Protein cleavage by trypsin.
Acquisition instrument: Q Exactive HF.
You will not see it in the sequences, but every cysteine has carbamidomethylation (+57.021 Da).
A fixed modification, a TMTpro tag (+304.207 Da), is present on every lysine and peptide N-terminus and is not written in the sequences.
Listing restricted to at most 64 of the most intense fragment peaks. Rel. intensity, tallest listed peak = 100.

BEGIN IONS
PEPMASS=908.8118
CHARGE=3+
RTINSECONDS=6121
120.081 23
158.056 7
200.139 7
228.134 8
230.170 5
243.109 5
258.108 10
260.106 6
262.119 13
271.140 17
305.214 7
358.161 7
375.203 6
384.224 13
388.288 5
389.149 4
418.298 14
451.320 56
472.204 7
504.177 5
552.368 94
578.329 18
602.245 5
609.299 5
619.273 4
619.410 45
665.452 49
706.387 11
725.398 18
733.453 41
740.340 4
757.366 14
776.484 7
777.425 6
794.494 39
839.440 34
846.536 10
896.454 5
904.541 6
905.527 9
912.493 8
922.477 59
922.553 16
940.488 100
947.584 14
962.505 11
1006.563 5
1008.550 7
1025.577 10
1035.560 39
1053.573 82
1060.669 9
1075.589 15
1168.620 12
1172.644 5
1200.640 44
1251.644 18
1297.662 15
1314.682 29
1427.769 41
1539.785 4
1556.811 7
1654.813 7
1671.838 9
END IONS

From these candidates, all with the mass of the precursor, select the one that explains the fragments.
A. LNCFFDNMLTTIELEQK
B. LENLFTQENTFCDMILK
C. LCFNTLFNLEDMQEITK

C

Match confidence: high, 99%
Peaks accounted for: 451.320 y1; 552.368 y2; 665.452 y3; 794.494 y4; 922.553 y5; 1168.620 y7; 1297.662 y8; 418.298 b1; 578.329 b2; 725.398 b3; 839.440 b4; 940.488 b5; 1053.573 b6; 1200.640 b7; 1314.682 b8; 1427.769 b9; 1556.811 b10; 1671.838 b11; 776.484 y4-H2O; 904.541 y5-H2O; 905.527 y5-NH3; 922.477 b5-H2O; 1035.560 b6-H2O; 1539.785 b10-NH3; 1654.813 b11-NH3; 912.493 a5; 1025.577 a6; 1172.644 a7; 200.139 internal NL-CO; 228.134 internal NL; 258.108 internal QE; 260.106 internal MQ; 262.119 internal FN; 358.161 internal LED; 375.203 internal LFN; 389.149 internal MQE; 472.204 internal NLED; 504.177 internal EDMQ; 120.081 Imm-F; 305.214 whole tag